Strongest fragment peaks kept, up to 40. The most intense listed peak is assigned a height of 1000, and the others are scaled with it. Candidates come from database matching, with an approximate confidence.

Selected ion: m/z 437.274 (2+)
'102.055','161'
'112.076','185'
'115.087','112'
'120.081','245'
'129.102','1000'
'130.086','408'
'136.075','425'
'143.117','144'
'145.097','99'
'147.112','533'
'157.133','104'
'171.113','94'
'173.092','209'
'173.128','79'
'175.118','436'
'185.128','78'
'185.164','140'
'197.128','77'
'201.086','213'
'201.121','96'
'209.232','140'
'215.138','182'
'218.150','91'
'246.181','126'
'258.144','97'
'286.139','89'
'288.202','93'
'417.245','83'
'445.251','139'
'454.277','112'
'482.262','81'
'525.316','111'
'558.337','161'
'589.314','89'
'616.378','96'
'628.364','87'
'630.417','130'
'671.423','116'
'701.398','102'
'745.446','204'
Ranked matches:
1. KELQ[Deamidated]KVK	tentative
2. KEAVSLVK	speculative
Fragment matches for the first candidate:
  147.112 y1
  246.181 y2
  745.446 y6
  258.144 b2
  628.364 b5
  129.102 y1-H2O
  130.086 y1-NH3
  482.262 b4-H2O
  102.055 Imm-E

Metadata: Experimental condition: organism: Homo sapiens; material: dental calculus; extract: EDTA demineralization, FASP tryptic digest. The digesting enzyme was trypsin. Spectra were acquired on Q Exactive HF.